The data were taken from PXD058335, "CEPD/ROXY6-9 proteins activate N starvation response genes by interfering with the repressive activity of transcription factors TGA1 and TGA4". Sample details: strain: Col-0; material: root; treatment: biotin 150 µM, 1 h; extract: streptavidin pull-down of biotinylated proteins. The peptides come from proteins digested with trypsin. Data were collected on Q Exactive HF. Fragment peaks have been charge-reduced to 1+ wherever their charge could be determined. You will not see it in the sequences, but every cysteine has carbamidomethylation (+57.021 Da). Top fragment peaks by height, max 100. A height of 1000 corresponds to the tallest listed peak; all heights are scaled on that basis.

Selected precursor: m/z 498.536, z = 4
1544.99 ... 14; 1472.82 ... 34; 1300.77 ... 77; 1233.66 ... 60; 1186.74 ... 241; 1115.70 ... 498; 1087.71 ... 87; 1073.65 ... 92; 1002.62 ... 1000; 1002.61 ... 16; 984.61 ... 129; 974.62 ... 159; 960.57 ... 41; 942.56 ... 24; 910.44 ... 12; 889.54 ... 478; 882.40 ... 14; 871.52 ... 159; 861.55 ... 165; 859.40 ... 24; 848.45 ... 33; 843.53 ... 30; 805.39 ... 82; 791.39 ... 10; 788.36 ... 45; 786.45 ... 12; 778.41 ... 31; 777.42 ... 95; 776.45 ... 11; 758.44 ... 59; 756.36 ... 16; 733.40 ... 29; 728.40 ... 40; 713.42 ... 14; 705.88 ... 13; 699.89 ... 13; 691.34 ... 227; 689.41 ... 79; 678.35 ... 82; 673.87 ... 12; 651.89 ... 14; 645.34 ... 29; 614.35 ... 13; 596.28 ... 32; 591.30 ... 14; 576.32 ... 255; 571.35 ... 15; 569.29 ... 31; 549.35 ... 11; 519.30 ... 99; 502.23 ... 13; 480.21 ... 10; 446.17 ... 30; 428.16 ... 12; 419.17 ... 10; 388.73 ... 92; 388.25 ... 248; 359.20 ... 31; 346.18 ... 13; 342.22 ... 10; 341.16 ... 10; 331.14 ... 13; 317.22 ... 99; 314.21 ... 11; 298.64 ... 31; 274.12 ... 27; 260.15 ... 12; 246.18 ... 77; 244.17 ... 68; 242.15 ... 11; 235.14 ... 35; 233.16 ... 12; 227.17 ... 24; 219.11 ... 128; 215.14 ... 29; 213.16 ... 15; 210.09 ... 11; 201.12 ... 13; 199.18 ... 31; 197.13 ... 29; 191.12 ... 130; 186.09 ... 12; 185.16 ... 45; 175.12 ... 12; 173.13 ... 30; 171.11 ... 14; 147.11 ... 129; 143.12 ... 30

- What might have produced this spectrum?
  GKRPIHSILIANN(deam)GMAAVK (confidence 99%)

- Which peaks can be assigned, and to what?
  143.12: int AV-CO | 147.11: y1 | 171.11: int AV | 173.13: int SI-CO | 186.09: int AN | 199.18: int IL-CO | 201.12: int SI | 227.17: int IL | 242.15: int AAV | 246.18: y2 | 260.15: y5++ | 274.12: int MAA | 314.21: int SIL | 317.22: y3 | 331.14: int GMAA | 342.22: b3 | 346.18: y7++ | 388.25: y4 | 388.73: b7++ | 519.30: y5 | 549.35: b10-H2O++ | 576.32: y6 | 689.41: b6 | 691.34: y7 | 699.89: b13-NH3++ | 728.40: b14-NH3++ | 758.44: b7-H2O | 776.45: b7 | 788.36: y8-NH3 | 805.39: y8 | 859.40: y9-NH3 | 871.52: b8-H2O | 889.54: b8 | 974.62: a9 | 984.61: b9-H2O | 1002.62: b9 | 1087.71: a10 | 1115.70: b10 | 1186.74: b11 | 1300.77: b12 | 1472.82: b14

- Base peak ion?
  The peak at m/z 1002.62 is b9: the first 9 residues (GKRPIHSIL), charge 1+.